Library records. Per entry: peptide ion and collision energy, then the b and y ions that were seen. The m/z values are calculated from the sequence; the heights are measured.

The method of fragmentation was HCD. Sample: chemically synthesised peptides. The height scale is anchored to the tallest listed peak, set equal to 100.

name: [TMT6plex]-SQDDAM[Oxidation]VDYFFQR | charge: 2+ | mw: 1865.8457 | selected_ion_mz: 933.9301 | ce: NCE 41
#1 (175.119 37.0) y(1)
#2 (303.178 8.0) y(2)
#3 (317.202 21.0) b(1)
#4 (445.261 12.0) b(2)
#5 (450.246 8.0) y(3)
#6 (560.288 35.0) b(3)
#7 (597.314 8.0) y(4)
#8 (675.315 65.0) b(4)
#9 (746.352 32.0) b(5)
#10 (760.378 100.0) y(5)
#11 (875.405 10.0) y(6)
#12 (893.387 9.0) b(6)
#13 (974.473 6.0) y(7)
#14 (1107.483 4.0) b(8)

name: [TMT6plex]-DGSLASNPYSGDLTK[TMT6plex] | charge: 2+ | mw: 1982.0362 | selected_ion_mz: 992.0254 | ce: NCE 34
#1 (345.197 38.0) b(1)
#2 (376.276 55.0) y(1)
#3 (402.219 11.0) b(2)
#4 (477.323 37.0) y(2)
#5 (489.251 40.0) b(3)
#6 (555.306 4.0) y(8)(2+)
#7 (590.407 94.0) y(3)
#8 (602.335 55.0) b(4)
#9 (673.372 60.0) b(5)
#10 (705.434 8.0) y(4)
#11 (760.404 41.0) b(6)
#12 (762.456 31.0) y(5)
#13 (849.488 37.0) y(6)
#14 (874.447 100.0) b(7)
#15 (971.500 6.0) b(8)
#16 (1012.551 11.0) y(7)
#17 (1109.604 99.0) y(8)
#18 (1134.563 12.0) b(9)
#19 (1221.595 9.0) b(10)
#20 (1223.647 19.0) y(9)
#21 (1278.616 5.0) b(11)
#22 (1310.679 28.0) y(10)
#23 (1381.716 21.0) y(11)
#24 (1393.643 34.0) b(12)
#25 (1494.800 6.0) y(12)
#26 (1506.727 5.0) b(13)
#27 (1581.832 2.0) y(13)
#28 (1607.775 3.0) b(14)
#29 (1638.854 9.0) y(14)

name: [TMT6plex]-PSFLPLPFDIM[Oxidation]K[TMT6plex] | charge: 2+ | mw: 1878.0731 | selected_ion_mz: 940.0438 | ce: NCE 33
#1 (376.276 16.0) y(1)
#2 (414.255 15.0) b(2)
#3 (498.275 3.0) y(6)(2+)
#4 (523.311 7.0) y(2)
#5 (561.323 51.0) b(3)
#6 (603.344 2.0) y(8)(2+)
#7 (636.395 18.0) y(3)
#8 (674.407 100.0) b(4)
#9 (751.422 3.0) y(4)
#10 (771.460 5.0) b(5)
#11 (884.544 31.0) b(6)
#12 (995.543 17.0) y(6)
#13 (1108.627 2.0) y(7)
#14 (1128.666 2.0) b(8)
#15 (1205.680 26.0) y(8)
#16 (1243.692 12.0) b(9)
#17 (1318.764 4.0) y(9)
#18 (1356.776 2.0) b(10)

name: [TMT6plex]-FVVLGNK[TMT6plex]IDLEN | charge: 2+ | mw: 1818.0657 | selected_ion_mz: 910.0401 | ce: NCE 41
#1 (377.239 100.0) b(1)
#2 (476.307 81.0) b(2)
#3 (575.375 59.0) b(3)
#4 (608.895 12.0) b(7)(2+)
#5 (665.437 4.0) b(8)(2+)
#6 (688.460 22.0) b(4)
#7 (722.950 40.0) b(9)(2+)
#8 (745.481 6.0) b(5)
#9 (779.492 3.0) b(10)(2+)
#10 (844.013 3.0) b(11)(2+)
#11 (859.524 8.0) b(6)
#12 (960.556 4.0) y(6)
#13 (1131.621 4.0) y(8)
#14 (1244.705 3.0) y(9)

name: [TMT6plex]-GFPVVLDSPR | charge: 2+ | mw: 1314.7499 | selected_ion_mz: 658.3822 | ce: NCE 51
#1 (175.119 69.0) y(1)
#2 (272.172 25.0) y(2)
#3 (287.192 79.0) b(1)
#4 (359.204 55.0) y(3)
#5 (434.260 100.0) b(2)
#6 (474.231 3.0) y(4)
#7 (531.313 20.0) b(3)
#8 (587.315 3.0) y(5)
#9 (630.381 46.0) b(4)
#10 (686.383 3.0) y(6)
#11 (729.450 9.0) b(5)
#12 (785.452 1.0) y(7)
#13 (882.504 3.0) y(8)
#14 (957.561 1.0) b(7)

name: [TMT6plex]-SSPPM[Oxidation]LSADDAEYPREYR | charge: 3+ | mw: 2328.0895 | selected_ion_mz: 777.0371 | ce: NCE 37
#1 (175.119 27.0) y(1)
#2 (317.202 25.0) b(1)
#3 (338.182 76.0) y(2)
#4 (360.693 11.0) y(5)(2+)
#5 (404.234 57.0) b(2)
#6 (442.225 47.0) y(6)(2+)
#7 (467.225 5.0) y(3)
#8 (501.287 6.0) b(3)
#9 (506.746 4.0) y(7)(2+)
#10 (542.265 100.0) y(8)(2+)
#11 (599.778 51.0) y(9)(2+)
#12 (657.291 4.0) y(10)(2+)
#13 (692.810 7.0) y(11)(2+)
#14 (720.379 6.0) y(5)
#15 (736.326 7.0) y(12)(2+)
#16 (792.868 7.0) y(13)(2+)
#17 (883.442 14.0) y(6)
#18 (931.943 21.0) b(15)(2+)
#19 (963.439 3.0) y(16)(2+)
#20 (996.465 7.0) b(16)(2+)
#21 (1083.522 7.0) y(8)
#22 (1198.549 4.0) y(9)

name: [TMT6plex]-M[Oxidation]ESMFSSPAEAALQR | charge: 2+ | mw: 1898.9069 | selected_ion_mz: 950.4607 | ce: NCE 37
#1 (175.119 85.0) y(1)
#2 (303.178 16.0) y(2)
#3 (377.206 10.0) b(1)
#4 (416.262 12.0) y(3)
#5 (487.299 19.0) y(4)
#6 (506.248 8.0) b(2)
#7 (558.336 100.0) y(5)
#8 (593.280 9.0) b(3)
#9 (687.378 10.0) y(6)
#10 (724.321 16.0) b(4)
#11 (758.416 8.0) y(7)
#12 (855.468 80.0) y(8)
#13 (871.389 12.0) b(5)
#14 (942.500 51.0) y(9)
#15 (958.421 10.0) b(6)
#16 (1029.532 62.0) y(10)
#17 (1045.453 22.0) b(7)
#18 (1176.601 59.0) y(11)
#19 (1307.641 34.0) y(12)
#20 (1394.673 57.0) y(13)
#21 (1523.716 42.0) y(14)

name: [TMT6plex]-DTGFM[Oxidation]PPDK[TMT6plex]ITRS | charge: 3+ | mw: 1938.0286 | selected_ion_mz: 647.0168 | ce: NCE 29
#1 (106.050 1.0) y(1)
#2 (262.151 3.0) y(2)
#3 (345.197 23.0) b(1)
#4 (363.199 3.0) y(3)
#5 (417.274 100.0) y(5)(2+)
#6 (446.245 6.0) b(2)
#7 (474.787 2.0) y(6)(2+)
#8 (476.283 2.0) y(4)
#9 (503.266 13.0) b(3)
#10 (523.314 3.0) y(7)(2+)
#11 (571.840 40.0) y(8)(2+)
#12 (645.358 3.0) y(9)(2+)
#13 (650.335 29.0) b(4)
#14 (732.384 2.0) b(9)(2+)
#15 (747.403 2.0) y(11)(2+)
#16 (788.926 2.0) b(10)(2+)
#17 (797.370 10.0) b(5)
#18 (797.927 7.0) y(12)(2+)
#19 (833.541 2.0) y(5)
#20 (839.450 1.0) b(11)(2+)
#21 (1045.620 3.0) y(7)
#22 (1106.503 4.0) b(8)
#23 (1142.673 6.0) y(8)

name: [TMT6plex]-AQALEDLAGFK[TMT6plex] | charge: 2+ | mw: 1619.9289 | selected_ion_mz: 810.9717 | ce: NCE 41
#1 (301.207 78.0) b(1)
#2 (376.276 57.0) y(1)
#3 (429.266 98.0) b(2)
#4 (500.303 78.0) b(3)
#5 (523.344 24.0) y(2)
#6 (580.366 60.0) y(3)
#7 (613.387 38.0) b(4)
#8 (651.403 38.0) y(4)
#9 (742.430 25.0) b(5)
#10 (764.487 37.0) y(5)
#11 (857.457 100.0) b(6)
#12 (879.514 14.0) y(6)
#13 (970.541 22.0) b(7)
#14 (1008.556 11.0) y(7)
#15 (1041.578 14.0) b(8)
#16 (1098.599 9.0) b(9)
#17 (1121.640 6.0) y(8)
#18 (1192.677 6.0) y(9)
#19 (1245.668 3.0) b(10)
#20 (1320.736 2.0) y(10)

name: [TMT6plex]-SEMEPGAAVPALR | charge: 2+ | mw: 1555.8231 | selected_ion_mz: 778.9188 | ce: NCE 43
#1 (175.119 88.0) y(1)
#2 (288.203 12.0) y(2)
#3 (317.202 36.0) b(1)
#4 (359.240 3.0) y(3)
#5 (446.245 100.0) b(2)
#6 (456.293 54.0) y(4)
#7 (555.361 10.0) y(5)
#8 (577.285 54.0) b(3)
#9 (626.398 7.0) y(6)
#10 (697.436 6.0) y(7)
#11 (706.328 92.0) b(4)
#12 (754.457 7.0) y(8)
#13 (803.381 4.0) b(5)
#14 (851.510 93.0) y(9)
#15 (860.402 33.0) b(6)
#16 (931.439 37.0) b(7)
#17 (980.552 5.0) y(10)
#18 (1002.476 33.0) b(8)
#19 (1101.545 7.0) b(9)
#20 (1111.593 11.0) y(11)
#21 (1240.635 5.0) y(12)

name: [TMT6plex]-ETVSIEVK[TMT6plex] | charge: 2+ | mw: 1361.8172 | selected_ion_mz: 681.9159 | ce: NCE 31
#1 (359.213 67.0) b(1)
#2 (376.276 87.0) y(1)
#3 (460.260 64.0) b(2)
#4 (475.344 64.0) y(2)
#5 (559.329 67.0) b(3)
#6 (604.387 76.0) y(3)
#7 (646.361 48.0) b(4)
#8 (717.471 38.0) y(4)
#9 (759.445 36.0) b(5)
#10 (804.503 100.0) y(5)
#11 (888.488 82.0) b(6)
#12 (903.571 52.0) y(6)
#13 (987.556 57.0) b(7)
#14 (1004.619 63.0) y(7)

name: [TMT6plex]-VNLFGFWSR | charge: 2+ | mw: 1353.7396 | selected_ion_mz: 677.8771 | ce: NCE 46
#1 (175.119 77.0) y(1)
#2 (262.151 16.0) y(2)
#3 (329.239 52.0) b(1)
#4 (443.282 100.0) b(2)
#5 (448.230 12.0) y(3)
#6 (556.366 69.0) b(3)
#7 (595.299 5.0) y(4)
#8 (652.320 14.0) y(5)
#9 (703.434 37.0) b(4)
#10 (760.456 64.0) b(5)
#11 (799.389 11.0) y(6)
#12 (907.524 8.0) b(6)
#13 (912.473 7.0) y(7)
#14 (1026.516 10.0) y(8)

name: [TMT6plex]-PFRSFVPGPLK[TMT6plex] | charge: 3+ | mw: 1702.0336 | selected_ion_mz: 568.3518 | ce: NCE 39
#1 (293.710 46.0) y(3)(2+)
#2 (315.700 15.0) b(3)(2+)
#3 (322.221 9.0) y(4)(2+)
#4 (359.216 15.0) b(4)(2+)
#5 (370.747 49.0) y(5)(2+)
#6 (376.276 71.0) y(1)
#7 (420.281 2.0) y(6)(2+)
#8 (432.750 47.0) b(5)(2+)
#9 (474.291 8.0) b(2)
#10 (482.284 42.0) b(6)(2+)
#11 (489.360 30.0) y(2)
#12 (530.811 12.0) b(7)(2+)
#13 (559.321 23.0) b(8)(2+)
#14 (586.413 44.0) y(3)
#15 (607.848 6.0) b(9)(2+)
#16 (615.382 4.0) y(9)(2+)
#17 (630.393 3.0) b(3)
#18 (643.434 69.0) y(4)
#19 (664.390 6.0) b(10)(2+)
#20 (688.916 2.0) y(10)(2+)
#21 (717.424 2.0) b(4)
#22 (740.487 100.0) y(5)
#23 (839.555 3.0) y(6)
#24 (864.493 15.0) b(5)
#25 (963.561 26.0) b(6)
#26 (1117.636 5.0) b(8)